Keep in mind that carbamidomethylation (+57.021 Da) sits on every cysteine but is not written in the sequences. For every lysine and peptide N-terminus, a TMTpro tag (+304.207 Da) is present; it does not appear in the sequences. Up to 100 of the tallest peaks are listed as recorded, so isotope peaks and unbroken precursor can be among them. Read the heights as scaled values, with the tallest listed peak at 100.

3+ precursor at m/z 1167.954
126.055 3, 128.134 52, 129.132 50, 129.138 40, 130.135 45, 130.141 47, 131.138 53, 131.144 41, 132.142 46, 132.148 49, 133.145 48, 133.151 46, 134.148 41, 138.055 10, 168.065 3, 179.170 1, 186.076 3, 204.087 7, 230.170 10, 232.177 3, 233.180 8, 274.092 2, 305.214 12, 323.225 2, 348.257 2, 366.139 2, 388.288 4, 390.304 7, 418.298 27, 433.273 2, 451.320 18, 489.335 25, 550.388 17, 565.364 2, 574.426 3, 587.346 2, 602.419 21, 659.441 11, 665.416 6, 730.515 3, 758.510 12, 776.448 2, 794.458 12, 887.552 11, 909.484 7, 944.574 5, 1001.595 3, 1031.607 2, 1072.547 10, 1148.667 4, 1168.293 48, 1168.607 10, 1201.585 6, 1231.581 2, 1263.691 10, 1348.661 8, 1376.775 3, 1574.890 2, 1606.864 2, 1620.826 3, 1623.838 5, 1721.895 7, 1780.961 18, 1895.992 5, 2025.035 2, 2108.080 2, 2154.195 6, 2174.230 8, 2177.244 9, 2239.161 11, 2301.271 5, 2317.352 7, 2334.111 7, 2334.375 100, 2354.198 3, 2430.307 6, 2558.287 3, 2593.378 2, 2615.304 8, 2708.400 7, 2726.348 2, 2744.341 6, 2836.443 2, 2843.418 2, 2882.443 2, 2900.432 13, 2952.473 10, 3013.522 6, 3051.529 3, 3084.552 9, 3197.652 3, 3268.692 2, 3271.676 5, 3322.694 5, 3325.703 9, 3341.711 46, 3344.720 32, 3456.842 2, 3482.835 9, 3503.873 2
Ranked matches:
- LAIGVEGGFDLTEDKFEYDEDVK [0.99]
Mods: only the fixed ones
Formula: C140[13C]21H248N28[15N]6O51
Bonds covered: 22 of 22
Interpreted peaks: [(131.138, "reporter"), (128.134, "reporter"), (129.132, "reporter"), (132.148, "reporter"), (133.145, "reporter"), (130.141, "reporter"), (132.142, "reporter"), (133.151, "reporter"), (130.135, "reporter"), (134.148, "reporter"), (131.144, "reporter"), (129.138, "reporter"), (418.298, "b1"), (489.335, "b2"), (602.419, "b3"), (1780.961, "y9"), (451.320, "y1"), (550.388, "y2"), (2900.432, "y20"), (794.458, "y4"), (758.510, "b5"), (305.214, "intact tag"), (659.441, "b4"), (887.552, "b6"), (2239.161, "y13"), (1263.691, "b10"), (2952.473, "b21"), (1072.547, "y6"), (3084.552, "y22"), (1348.661, "y8"), (2615.304, "y17"), (1721.895, "b14"), (390.304, "a1"), (909.484, "y5"), (2708.400, "b19"), (3013.522, "y21"), (665.416, "y3"), (2154.195, "b15"), (1201.585, "y7"), (2430.307, "b17"), (2744.341, "y18"), (2301.271, "b16"), (1895.992, "y10"), (944.574, "b7"), (1148.667, "b9"), (3051.529, "b22"), (1001.595, "b8"), (2558.287, "y16"), (2354.198, "y14"), (574.426, "a3"), (1376.775, "b11"), (730.515, "a5"), (1606.864, "b13"), (2025.035, "y11"), (2593.378, "b18"), (2843.418, "y19"), (2882.443, "y20-H2O"), (776.448, "y4-H2O"), (2726.348, "y18-H2O"), (2108.080, "y12-H2O")]

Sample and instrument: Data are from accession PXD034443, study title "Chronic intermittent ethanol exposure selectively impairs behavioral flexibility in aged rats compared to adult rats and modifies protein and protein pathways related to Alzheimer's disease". The sample originates from Rattus norvegicus. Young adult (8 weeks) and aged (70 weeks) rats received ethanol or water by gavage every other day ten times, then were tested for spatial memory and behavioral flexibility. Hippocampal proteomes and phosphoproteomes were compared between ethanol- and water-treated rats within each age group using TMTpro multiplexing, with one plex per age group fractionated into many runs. Conditions of this sample: material: hippocampus; time: aged (70 weeks old at start); tmt mix: ethanol gavage and water gavage rats; fraction: 22. Enzyme used for proteolysis: trypsin. MS used: Q Exactive HF.